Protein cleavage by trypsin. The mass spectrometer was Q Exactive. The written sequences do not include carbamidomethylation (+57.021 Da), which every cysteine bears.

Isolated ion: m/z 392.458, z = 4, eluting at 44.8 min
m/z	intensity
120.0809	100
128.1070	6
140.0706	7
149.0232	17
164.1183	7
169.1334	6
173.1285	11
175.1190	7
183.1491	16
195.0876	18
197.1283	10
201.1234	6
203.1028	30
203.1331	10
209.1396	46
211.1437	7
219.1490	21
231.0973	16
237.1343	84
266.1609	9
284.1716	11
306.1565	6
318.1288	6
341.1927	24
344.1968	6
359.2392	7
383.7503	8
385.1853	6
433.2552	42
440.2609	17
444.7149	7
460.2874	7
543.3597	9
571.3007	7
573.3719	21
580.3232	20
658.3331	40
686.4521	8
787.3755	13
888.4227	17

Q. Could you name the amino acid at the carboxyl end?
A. K, that is, lysine.

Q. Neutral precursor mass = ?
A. 1565.803 Da, where the mass equals 4 times (m/z − 1.00728).

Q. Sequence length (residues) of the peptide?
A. It contains 14 residues.

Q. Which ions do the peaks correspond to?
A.
Imm-F: 120.0809
int(VP-CO): 169.1334
int(VT-CO): 173.1285
int(GH): 195.0876
int(VP): 197.1283
int(VT): 201.1234
int(TE-CO): 203.1028
a2: 209.1396
int(TE): 231.0973
b2: 237.1343
y2-H2O: 266.1609
y2: 284.1716
int(TES): 318.1288
y3: 341.1927
int(PVF): 344.1968
y7-H2O++: 385.1853
b4: 433.2552
y4: 440.2609
y8++: 444.7149
y5: 571.3007
b5: 580.3232
y6: 658.3331
y7: 787.3755
y8: 888.4227

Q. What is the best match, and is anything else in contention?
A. HVPVFVTESMVGHK
Conf.: 99%
Not ruled out: -

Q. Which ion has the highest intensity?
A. The identity of the m/z 120.0809 peak is Imm-F: the immonium ion of phenylalanine.

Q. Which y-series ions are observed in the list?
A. y2, y3, y4, y5, y6, y7 and y8.

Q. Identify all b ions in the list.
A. b2, b4 and b5.

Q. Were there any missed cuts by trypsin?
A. None present.